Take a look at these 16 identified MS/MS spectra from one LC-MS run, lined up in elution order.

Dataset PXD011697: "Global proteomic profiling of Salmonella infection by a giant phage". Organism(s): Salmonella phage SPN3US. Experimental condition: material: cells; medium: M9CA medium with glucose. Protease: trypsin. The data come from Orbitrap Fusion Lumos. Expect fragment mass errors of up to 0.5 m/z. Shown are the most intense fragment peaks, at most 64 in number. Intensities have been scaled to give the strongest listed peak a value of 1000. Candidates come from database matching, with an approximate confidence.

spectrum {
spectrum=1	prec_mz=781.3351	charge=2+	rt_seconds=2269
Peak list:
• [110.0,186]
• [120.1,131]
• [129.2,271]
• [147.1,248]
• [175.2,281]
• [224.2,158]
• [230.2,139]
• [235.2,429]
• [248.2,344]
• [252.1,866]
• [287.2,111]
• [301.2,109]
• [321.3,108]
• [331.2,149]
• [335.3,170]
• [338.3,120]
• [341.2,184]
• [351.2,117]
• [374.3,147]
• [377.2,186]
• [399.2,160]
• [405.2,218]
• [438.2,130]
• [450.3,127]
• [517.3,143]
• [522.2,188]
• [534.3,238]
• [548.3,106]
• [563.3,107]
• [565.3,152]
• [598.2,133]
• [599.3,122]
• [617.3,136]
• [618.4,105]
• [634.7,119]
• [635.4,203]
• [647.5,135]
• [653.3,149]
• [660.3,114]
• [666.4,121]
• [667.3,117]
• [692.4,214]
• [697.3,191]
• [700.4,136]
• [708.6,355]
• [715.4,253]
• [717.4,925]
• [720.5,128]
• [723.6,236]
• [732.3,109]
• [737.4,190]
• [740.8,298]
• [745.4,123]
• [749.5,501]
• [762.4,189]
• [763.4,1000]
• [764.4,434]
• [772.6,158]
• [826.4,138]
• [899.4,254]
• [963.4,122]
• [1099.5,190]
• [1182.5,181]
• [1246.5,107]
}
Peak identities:
252.1: b(2)
235.2: b(2)-17
708.6: b(12)^2+
129.2: y(1)-18
147.1: y(1)
110.0: imm. H
399.2: b(3)
772.6: prec-18^2+
224.2: a(2)
826.4: y(7)
598.2: y(5)
438.2: y(4)
963.4: y(8)
351.2: y(3)
Match: NHM[Oxidation]SLHDLC[Carbamidomethyl]SGM[Oxidation]K (0.99)
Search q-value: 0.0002
Order not fixed by the main ion series: N1-H2, S4-L5, D7-L8, G11-M12

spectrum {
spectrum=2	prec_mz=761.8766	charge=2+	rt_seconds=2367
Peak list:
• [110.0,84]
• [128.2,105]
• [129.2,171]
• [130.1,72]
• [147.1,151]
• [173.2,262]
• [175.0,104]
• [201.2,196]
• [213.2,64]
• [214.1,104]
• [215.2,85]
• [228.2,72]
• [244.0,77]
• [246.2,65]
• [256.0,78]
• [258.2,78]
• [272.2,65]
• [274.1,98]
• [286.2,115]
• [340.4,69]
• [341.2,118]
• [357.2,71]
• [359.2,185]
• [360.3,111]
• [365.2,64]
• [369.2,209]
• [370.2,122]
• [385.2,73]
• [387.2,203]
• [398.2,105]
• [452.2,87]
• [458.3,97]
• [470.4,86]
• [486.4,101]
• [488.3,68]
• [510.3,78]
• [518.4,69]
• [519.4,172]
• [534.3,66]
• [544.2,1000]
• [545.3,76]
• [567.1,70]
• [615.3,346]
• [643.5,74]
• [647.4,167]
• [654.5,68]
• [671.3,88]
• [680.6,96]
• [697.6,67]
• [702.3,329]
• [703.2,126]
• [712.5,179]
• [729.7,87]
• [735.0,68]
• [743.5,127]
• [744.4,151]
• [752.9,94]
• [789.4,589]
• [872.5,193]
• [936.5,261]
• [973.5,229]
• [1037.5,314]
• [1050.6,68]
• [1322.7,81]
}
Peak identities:
544.2: y(6)
789.4: y(9)
615.3: y(7)
702.3: y(8)
1037.5: y(11)
173.2: a(2)
936.5: y(10)
201.2: b(2)
712.5: y(15)^2+
519.4: y(11)^2+
129.2: y(1)-18
147.1: y(1)
703.2: y(8) M+1
286.2: y(3)-17
486.4: b(5)
458.3: a(5)
752.9: prec-18^2+
1322.7: y(14)
510.3: y(11)-18^2+
545.3: y(6) M+1
228.2: y(2)-18
246.2: y(2)
Match: VTDGLTM[Oxidation]SSAPSGGVK (0.99)
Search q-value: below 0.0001
Order not fixed by the main ion series: D3-L5, P11-G14

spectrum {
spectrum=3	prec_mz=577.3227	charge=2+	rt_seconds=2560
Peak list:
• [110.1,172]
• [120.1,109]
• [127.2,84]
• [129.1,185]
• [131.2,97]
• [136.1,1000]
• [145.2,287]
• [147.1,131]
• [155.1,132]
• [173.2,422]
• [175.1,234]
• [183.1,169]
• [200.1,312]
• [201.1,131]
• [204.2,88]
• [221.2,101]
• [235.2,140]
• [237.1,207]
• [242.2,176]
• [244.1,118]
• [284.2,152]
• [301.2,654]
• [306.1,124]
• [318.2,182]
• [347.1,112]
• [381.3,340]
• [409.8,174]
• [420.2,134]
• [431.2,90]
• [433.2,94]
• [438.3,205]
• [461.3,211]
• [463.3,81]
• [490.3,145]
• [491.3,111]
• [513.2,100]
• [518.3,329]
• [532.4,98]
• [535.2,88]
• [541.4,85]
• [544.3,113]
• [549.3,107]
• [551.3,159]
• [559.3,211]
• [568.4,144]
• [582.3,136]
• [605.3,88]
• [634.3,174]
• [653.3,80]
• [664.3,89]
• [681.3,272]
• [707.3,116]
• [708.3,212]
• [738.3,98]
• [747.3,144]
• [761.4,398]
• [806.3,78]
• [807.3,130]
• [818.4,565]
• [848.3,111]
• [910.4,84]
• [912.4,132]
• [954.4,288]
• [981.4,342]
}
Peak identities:
136.1: imm. Y
301.2: y(3)
818.4: y(8)
173.2: b(2)
761.4: y(7)
981.4: y(9)
381.3: y(7)^2+
145.2: a(2)
438.3: y(4)
129.1: y(1)-18
318.2: b(3)-18
409.8: y(8)^2+
110.1: imm. H
551.3: y(5)
284.2: y(3)-17
490.3: b(5)
568.4: prec-18^2+
420.2: y(4)-18
155.1: b(2)-18
147.1: y(1)
664.3: y(6)
204.2: y(2)
Match: ATYGPLLHPGK (0.99)
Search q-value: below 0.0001
Order not fixed by the main ion series: A1-T2

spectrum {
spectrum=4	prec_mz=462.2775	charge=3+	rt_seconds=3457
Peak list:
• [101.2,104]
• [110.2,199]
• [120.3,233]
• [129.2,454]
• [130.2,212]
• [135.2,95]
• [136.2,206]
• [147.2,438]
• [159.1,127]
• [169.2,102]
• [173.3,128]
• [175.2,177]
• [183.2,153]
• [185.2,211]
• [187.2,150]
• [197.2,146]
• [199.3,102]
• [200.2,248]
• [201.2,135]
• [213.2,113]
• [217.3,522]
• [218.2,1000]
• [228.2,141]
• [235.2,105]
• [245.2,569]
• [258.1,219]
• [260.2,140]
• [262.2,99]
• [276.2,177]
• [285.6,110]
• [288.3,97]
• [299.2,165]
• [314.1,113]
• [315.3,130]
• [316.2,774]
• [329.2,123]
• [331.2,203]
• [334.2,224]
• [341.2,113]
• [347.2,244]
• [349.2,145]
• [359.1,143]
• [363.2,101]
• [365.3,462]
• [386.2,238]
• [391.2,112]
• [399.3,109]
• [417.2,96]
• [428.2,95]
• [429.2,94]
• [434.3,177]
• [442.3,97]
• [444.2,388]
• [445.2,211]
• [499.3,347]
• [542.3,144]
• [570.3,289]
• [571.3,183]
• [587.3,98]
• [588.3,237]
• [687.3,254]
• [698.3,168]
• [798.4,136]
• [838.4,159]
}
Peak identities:
147.2: y(1)
444.2: y(8)^2+
499.3: b(5)
570.3: b(6) or y(5)-18
687.3: y(6)
386.2: b(4)
588.3: y(5)
331.2: y(3)
698.3: b(7)
260.2: y(2)
314.1: y(3)-17
285.6: b(6)^2+
399.3: b(8)^2+ or y(7)-18^2+
Match: KTGVLAQVQEALK (0.99)
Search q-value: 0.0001
Order not fixed by the main ion series: K1-V4, Q9-E10

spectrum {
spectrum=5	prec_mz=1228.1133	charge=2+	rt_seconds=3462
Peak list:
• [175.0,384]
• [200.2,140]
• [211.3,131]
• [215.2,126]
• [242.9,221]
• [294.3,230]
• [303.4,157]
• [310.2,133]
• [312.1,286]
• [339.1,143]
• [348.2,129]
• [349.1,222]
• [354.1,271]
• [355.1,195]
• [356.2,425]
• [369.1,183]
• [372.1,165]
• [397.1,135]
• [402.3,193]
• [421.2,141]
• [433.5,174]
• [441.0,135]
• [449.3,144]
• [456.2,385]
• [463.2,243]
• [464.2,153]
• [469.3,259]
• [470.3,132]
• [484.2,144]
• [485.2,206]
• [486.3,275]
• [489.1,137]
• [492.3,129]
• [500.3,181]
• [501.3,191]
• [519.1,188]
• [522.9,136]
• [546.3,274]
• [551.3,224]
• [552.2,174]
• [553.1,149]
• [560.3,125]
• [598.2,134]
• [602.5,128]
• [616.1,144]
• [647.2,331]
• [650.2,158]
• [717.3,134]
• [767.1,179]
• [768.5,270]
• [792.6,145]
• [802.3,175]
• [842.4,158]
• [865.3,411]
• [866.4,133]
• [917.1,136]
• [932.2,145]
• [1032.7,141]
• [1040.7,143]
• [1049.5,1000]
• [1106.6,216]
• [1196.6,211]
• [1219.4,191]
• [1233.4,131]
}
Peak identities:
1049.5: y(10)
865.3: y(8)
456.2: b(5)-17
175.0: y(1)
354.1: b(4)-18
768.5: y(7)
1196.6: y(11)
402.3: y(3)
501.3: y(4)
767.1: b(8)-17
372.1: b(4)
484.2: y(4)-17
200.2: b(2)
866.4: y(8) M+1
Match: QAGDTPLTGTESTM[Oxidation]PSPPLGVVQR (0.90)
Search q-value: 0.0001
Order not fixed by the main ion series: Q1-A2, G3-D4, T5-T13, P15-S16, P18-G20, V22-Q23

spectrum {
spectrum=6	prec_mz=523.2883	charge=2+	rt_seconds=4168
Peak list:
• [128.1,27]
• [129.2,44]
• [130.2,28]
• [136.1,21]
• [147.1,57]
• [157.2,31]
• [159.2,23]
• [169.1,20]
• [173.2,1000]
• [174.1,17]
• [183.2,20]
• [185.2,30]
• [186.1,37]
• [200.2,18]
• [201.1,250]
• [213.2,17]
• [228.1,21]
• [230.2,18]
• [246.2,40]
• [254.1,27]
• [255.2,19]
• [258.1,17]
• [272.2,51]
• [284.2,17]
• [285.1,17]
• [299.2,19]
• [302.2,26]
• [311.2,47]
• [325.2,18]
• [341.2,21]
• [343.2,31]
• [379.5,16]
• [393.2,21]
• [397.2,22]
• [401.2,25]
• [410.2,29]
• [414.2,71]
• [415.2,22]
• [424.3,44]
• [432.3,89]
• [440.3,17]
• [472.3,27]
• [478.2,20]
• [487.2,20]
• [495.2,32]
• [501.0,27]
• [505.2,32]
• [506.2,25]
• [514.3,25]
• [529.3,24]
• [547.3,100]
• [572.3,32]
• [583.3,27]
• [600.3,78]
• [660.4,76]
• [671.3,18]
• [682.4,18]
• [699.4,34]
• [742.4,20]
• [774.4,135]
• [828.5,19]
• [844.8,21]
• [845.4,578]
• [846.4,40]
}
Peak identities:
173.2: a(2)
845.4: y(7)
201.1: b(2)
774.4: y(6)
547.3: y(4)
432.3: y(3)
660.4: y(5)
147.1: y(1)
272.2: b(3)
129.2: y(1)-18
246.2: y(2)
846.4: y(7) M+1
254.1: b(3)-18
514.3: prec-18^2+
529.3: y(4)-18
159.2: imm. W
228.1: y(2)-18
183.2: b(2)-18
Match: SIANIDWVK (0.99)
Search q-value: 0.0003
Order not fixed by the main ion series: S1-I2

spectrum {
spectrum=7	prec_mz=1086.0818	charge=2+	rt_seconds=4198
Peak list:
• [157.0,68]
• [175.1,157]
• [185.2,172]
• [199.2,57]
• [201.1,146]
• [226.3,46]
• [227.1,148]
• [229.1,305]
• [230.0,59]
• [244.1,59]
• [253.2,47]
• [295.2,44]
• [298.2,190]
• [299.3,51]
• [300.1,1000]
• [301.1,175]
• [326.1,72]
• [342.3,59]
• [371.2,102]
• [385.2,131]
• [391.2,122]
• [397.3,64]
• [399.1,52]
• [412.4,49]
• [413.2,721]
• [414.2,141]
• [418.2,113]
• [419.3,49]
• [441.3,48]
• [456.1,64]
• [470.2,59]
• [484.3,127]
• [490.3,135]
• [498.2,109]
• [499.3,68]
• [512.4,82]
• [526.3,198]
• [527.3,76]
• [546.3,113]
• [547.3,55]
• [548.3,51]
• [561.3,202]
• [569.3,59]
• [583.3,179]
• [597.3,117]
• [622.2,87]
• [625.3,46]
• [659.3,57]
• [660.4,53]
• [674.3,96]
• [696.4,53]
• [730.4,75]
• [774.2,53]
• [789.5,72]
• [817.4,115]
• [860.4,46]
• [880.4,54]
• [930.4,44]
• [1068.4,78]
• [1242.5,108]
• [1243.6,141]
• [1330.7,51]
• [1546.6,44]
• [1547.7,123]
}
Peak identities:
300.1: b(3)
413.2: b(4)
229.1: b(2)
526.3: b(5)
175.1: y(1)
201.1: a(2)
414.2: b(4) M+1
385.2: a(4)
597.3: a(6)
817.4: y(7)
418.2: y(3)
546.3: y(4)
498.2: a(5)
1242.5: y(11)
622.2: y(11)^2+
527.3: b(5) M+1
730.4: y(6)
157.0: y(1)-18
659.3: y(5)
547.3: y(4) M+1
625.3: b(6)
930.4: y(8)
Match: DIALLVGC[Carbamidomethyl]SPSQISAIKNER (0.99)
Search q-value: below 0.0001
Order not fixed by the main ion series: D1-I2, G7-S9, P10-Q12, N18-E19

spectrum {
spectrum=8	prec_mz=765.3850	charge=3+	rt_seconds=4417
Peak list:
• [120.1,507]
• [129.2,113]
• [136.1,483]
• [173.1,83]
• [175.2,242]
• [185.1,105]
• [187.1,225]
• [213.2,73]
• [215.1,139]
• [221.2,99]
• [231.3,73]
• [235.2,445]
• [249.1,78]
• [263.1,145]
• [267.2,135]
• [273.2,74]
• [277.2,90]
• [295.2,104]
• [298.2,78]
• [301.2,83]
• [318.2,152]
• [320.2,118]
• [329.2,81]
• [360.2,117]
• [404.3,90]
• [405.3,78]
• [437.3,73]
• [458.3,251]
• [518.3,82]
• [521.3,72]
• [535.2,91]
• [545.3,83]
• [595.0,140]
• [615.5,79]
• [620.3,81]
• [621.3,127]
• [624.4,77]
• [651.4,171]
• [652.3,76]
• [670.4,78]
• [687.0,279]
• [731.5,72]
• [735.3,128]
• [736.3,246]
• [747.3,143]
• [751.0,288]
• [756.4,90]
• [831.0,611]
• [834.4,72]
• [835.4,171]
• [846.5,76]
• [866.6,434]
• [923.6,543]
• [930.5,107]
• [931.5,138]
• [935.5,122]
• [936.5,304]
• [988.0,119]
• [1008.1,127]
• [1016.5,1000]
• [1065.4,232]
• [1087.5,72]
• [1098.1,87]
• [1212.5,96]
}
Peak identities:
1016.5: y(18)^2+
831.0: y(14)^2+
923.6: y(16)^2+
120.1: imm. F
136.1: imm. Y
235.2: a(2)
866.6: y(15)^2+
751.0: y(13)^2+
687.0: y(12)^2+
458.3: y(4)
175.2: y(1)
651.4: y(11)^2+
263.1: b(2)
595.0: y(10)^2+
735.3: b(13)^2+
988.0: y(17)^2+
320.2: b(3)
535.2: a(5)
1098.1: y(19)^2+
670.4: y(6)
521.3: y(9)^2+
Match: VYGENAC[Carbamidomethyl]QALFQSRPDAIVR (0.99)
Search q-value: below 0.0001
Order not fixed by the main ion series: Q12-S13, P15-D16, A17-V19

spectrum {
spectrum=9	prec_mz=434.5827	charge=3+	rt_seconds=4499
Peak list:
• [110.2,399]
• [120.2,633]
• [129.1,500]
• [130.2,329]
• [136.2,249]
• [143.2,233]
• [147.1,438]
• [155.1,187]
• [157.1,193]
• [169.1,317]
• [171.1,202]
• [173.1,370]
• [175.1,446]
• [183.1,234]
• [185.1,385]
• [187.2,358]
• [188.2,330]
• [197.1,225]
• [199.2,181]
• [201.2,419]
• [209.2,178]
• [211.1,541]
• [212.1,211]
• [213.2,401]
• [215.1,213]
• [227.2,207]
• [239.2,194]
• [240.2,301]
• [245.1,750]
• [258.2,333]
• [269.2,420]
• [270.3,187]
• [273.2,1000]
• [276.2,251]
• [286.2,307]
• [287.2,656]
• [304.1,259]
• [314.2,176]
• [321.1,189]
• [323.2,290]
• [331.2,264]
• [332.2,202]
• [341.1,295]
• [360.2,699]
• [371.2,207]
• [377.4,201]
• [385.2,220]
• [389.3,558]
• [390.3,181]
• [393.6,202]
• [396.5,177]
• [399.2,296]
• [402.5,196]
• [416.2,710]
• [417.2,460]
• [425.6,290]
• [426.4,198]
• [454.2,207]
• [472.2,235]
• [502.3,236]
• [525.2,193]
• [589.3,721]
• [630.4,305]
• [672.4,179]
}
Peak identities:
589.3: y(5)
416.2: y(8)^2+
389.3: y(3)
129.1: y(1)-18
147.1: y(1)
258.2: b(2)
341.1: b(3)-18
331.2: a(3)
276.2: y(2)
502.3: y(4)
472.2: b(4) or y(9)^2+
371.2: y(3)-18 or y(7)-18^2+
454.2: b(4)-18
525.2: b(5)-18
390.3: y(3) M+1
Match: EQTLAAVSLLEK (0.99)
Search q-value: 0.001
Order not fixed by the main ion series: E1-Q2, T3-L4, A5-V7

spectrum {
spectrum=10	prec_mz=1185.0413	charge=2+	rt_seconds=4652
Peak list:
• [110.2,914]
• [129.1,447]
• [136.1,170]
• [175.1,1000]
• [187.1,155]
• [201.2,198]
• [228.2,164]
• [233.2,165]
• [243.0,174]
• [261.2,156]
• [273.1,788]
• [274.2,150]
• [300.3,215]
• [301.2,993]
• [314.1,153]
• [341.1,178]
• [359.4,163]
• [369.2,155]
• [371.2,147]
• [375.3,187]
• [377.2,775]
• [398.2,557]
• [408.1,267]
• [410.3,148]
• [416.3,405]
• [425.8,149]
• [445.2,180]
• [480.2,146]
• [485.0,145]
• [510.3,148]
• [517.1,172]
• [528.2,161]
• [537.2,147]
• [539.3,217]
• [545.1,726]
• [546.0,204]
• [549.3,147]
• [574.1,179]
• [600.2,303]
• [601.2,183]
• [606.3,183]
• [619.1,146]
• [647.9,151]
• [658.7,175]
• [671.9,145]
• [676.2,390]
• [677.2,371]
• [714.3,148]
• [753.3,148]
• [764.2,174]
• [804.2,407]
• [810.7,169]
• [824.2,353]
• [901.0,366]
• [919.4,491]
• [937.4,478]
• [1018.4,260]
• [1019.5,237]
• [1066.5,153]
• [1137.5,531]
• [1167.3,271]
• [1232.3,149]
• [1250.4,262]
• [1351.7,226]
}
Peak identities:
175.1: y(1)
301.2: b(2)
273.1: a(2)
377.2: y(3)
545.1: b(4)
398.2: b(3)-18
1137.5: y(10)
919.4: b(7)
937.4: y(8)
804.2: b(6)
416.3: b(3)
676.2: b(5)
824.2: y(7)
1250.4: y(11)
1018.4: b(8)
1351.7: y(12)
546.0: b(4) M+1
606.3: y(5)
517.1: a(4)
136.1: imm. Y
1066.5: y(9)
Match: HYDEMKDVTIAELFANDSDR (0.99)
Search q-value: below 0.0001
Order not fixed by the main ion series: H1-Y2, F14-A15, N16-D17, S18-D19

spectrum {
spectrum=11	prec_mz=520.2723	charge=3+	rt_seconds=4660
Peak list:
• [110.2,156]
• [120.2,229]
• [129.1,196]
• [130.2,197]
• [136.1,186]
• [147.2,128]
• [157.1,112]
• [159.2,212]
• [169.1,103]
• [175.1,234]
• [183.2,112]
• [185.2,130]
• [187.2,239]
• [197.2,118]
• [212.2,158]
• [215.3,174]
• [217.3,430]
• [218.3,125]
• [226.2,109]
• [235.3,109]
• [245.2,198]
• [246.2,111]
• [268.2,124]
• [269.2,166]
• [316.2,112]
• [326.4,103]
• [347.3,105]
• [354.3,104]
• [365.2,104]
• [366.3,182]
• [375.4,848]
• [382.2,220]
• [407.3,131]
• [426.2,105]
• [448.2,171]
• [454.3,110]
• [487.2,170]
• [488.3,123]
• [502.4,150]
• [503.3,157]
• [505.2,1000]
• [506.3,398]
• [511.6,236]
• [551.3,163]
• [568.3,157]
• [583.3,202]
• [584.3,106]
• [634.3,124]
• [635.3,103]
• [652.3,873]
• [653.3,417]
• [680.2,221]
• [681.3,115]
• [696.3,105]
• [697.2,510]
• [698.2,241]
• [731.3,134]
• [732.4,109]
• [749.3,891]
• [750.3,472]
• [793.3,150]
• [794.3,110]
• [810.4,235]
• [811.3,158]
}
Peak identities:
505.2: y(5)
749.3: y(7)
652.3: y(6)
375.4: y(7)^2+
697.2: b(6)
750.3: y(7) M+1
653.3: y(6) M+1
506.3: y(5) M+1
698.2: b(6) M+1
810.4: b(7)
175.1: y(1)
120.2: imm. F
382.2: b(4)
159.2: imm. W
448.2: y(4)
487.2: y(5)-18 or y(9)-18^2+
269.2: b(3)
551.3: b(5)-17
811.3: b(7) M+1
568.3: b(5)
634.3: y(6)-18
454.3: b(8)^2+
347.3: y(3)
365.2: b(4)-17
Match: NPGLWELPFGTTAR (0.99)
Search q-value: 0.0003
Order not fixed by the main ion series: N1-G3, T12-A13

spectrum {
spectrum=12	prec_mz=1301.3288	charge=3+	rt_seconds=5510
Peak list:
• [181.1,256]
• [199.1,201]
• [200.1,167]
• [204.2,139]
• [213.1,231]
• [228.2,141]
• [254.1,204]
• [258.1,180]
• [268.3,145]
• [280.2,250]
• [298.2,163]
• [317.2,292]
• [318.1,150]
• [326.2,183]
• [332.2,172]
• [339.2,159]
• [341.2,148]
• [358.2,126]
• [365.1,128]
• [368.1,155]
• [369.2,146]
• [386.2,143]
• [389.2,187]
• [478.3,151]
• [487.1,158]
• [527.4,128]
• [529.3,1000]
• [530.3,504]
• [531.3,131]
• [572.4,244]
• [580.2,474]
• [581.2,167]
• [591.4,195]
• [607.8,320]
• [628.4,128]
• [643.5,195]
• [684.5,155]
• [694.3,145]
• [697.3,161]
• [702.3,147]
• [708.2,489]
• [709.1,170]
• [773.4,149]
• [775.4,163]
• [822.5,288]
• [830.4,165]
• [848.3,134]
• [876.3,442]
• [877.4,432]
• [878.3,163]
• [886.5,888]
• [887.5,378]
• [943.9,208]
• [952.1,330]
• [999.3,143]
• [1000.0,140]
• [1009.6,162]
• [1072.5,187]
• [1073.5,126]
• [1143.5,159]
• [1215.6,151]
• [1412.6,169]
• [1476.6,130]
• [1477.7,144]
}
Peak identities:
886.5: b(17)^2+
708.2: b(6)
580.2: b(5)
876.3: b(8)
952.1: b(18)^2+
607.8: b(12)^2+
572.4: b(11)^2+
943.9: y(18)^2+
254.1: b(2)
643.5: b(13)^2+
591.4: y(5)
1072.5: b(10)
709.1: b(6) M+1
1412.6: b(27)^2+
581.2: b(5) M+1
775.4: y(7)
1143.5: b(11)
487.1: b(9)^2+
368.1: b(3)
478.3: y(4)
694.3: b(14)^2+
1477.7: y(14) M+1
1476.6: y(14)
1073.5: b(10) M+1
Match: RPNPDQPAPVAAATQQEMILPTVPDDATSDAIIM[Oxidation]AIK (0.99)
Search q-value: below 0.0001
Order not fixed by the main ion series: R1-P2, P4-D5, P7-A8, Q15-E17, L20-V23, P24-A27, T28-D30, A31-I32, M34-K37

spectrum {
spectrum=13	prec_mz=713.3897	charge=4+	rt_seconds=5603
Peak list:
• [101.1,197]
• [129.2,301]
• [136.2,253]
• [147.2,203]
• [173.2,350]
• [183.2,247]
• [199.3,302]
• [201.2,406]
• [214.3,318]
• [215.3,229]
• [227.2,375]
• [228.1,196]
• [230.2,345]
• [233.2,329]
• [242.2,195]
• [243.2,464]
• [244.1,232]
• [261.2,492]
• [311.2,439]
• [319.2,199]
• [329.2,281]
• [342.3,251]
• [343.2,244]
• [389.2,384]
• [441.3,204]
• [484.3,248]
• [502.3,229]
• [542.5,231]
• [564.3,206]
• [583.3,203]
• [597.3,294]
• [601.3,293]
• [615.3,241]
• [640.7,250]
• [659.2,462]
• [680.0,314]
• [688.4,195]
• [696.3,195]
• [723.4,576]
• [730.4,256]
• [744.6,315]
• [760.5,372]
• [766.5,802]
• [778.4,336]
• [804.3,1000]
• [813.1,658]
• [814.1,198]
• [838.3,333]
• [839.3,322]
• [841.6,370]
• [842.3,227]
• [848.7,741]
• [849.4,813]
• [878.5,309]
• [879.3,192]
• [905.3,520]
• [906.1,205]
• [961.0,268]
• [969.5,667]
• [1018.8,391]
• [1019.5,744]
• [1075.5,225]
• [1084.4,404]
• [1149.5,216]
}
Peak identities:
848.7: y(16)^2+
813.1: y(15)^2+
723.4: y(20)^3+
905.3: y(17)^2+
311.2: b(3)-18
201.2: b(2)
1084.4: y(20)^2+
1018.8: y(19)^2+
389.2: y(4)
841.6: y(23)^3+
173.2: a(2)
744.6: y(14)^2+
329.2: b(3)
730.4: b(13)-17^2+ or b(13)-18^2+
183.2: b(2)-18
542.5: y(15)^3+
147.2: y(1)
101.1: b(2)^2+
Match: VTQLLEMVQLAHLADRFPAQLSGGQK (0.99)
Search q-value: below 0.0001
Order not fixed by the main ion series: V1-T2, L4-E6, V8-Q9, L13-S22, G23-Q25

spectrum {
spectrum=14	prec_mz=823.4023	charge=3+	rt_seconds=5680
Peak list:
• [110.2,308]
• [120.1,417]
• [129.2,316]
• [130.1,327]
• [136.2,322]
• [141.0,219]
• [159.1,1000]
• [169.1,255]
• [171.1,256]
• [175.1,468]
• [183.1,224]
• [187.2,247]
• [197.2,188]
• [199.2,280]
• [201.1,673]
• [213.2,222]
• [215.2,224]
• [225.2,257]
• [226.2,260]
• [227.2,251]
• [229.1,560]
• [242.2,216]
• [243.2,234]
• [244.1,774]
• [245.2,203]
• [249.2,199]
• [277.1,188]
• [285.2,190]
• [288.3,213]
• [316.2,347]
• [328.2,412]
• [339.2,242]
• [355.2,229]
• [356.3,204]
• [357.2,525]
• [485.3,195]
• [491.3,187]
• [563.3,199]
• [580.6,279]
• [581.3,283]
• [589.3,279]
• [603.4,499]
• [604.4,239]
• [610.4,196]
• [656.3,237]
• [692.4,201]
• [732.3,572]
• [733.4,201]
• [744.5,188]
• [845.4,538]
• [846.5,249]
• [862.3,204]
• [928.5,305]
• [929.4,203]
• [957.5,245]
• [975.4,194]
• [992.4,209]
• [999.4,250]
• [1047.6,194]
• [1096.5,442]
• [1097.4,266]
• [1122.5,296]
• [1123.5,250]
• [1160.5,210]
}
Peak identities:
159.1: imm. W
201.1: a(2)
732.3: y(6)
229.1: b(2)
845.4: y(7)
603.4: y(5)
175.1: y(1)
120.1: imm. F
328.2: b(3)
136.2: imm. Y
110.2: imm. H
1122.5: b(9)
1123.5: b(9) M+1
846.5: y(7) M+1
957.5: b(8)-18
604.4: y(5) M+1
1160.5: y(10)
992.4: y(8)
862.3: b(7)
733.4: y(6) M+1
975.4: b(8)
491.3: b(4)
Match: DIVYFHSLFWPAM[Oxidation]LEGSHFR (0.99)
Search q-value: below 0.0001
Order not fixed by the main ion series: D1-I2, F5-S7, P11-A12, G16-F19

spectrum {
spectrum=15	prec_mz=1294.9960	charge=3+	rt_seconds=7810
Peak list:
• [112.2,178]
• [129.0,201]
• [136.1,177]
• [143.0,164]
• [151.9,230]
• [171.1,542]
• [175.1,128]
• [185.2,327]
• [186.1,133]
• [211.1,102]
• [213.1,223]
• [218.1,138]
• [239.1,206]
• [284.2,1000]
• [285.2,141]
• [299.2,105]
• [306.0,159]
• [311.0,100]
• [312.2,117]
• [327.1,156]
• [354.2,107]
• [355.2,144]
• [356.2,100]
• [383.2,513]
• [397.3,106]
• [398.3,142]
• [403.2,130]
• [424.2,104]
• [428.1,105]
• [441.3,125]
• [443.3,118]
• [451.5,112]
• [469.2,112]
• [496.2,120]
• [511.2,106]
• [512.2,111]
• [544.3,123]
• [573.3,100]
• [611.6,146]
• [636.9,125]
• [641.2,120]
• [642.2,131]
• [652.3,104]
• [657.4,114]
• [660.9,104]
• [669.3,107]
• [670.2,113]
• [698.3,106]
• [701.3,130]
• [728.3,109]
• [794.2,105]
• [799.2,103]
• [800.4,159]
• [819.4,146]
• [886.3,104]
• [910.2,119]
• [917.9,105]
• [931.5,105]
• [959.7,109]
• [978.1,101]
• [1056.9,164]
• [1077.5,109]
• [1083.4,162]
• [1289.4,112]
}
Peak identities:
284.2: b(3)
171.1: b(2)
383.2: b(4)
136.1: imm. Y
218.1: y(2)
544.3: y(5)
496.2: b(5)
657.4: y(6)
728.3: y(7)
1077.5: y(10)
Match: AVIVLDENDNVIFSQLVDEITHEPDYDAALNVLKA (0.90)
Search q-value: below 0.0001
Order not fixed by the main ion series: A1-V2, D6-D25, Y26-A28, N31-L33, K34-A35

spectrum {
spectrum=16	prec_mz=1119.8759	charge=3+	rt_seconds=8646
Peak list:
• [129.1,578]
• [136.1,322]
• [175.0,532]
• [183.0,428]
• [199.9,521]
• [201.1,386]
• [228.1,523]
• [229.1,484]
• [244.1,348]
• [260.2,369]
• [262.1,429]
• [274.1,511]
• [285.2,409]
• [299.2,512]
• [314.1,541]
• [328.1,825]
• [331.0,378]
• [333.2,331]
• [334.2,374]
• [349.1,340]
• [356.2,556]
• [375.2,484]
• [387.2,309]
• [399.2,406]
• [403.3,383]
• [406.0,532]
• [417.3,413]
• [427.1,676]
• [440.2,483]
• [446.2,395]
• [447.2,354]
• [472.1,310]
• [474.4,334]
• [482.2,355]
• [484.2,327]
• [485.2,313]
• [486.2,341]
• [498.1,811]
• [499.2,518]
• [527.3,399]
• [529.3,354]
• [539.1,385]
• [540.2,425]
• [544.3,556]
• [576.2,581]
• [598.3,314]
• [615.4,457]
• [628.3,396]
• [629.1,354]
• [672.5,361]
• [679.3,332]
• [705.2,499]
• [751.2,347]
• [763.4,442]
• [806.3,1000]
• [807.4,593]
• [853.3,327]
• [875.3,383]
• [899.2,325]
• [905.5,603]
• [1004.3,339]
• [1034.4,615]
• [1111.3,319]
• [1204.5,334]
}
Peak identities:
806.3: y(7)
1034.4: y(9)
905.5: y(8)
807.4: y(7) M+1
576.2: y(5)
175.0: y(1)
705.2: y(6)
375.2: b(3)
262.1: y(2)
446.2: b(4)
447.2: y(4)
1204.5: y(11)
333.2: y(3)
136.1: imm. Y
Match: KMDAFIQYGIVAGVQAMQDSGLEVTEENASR (0.99)
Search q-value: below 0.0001
Order not fixed by the main ion series: K1-D3, F5-S20, G21-L22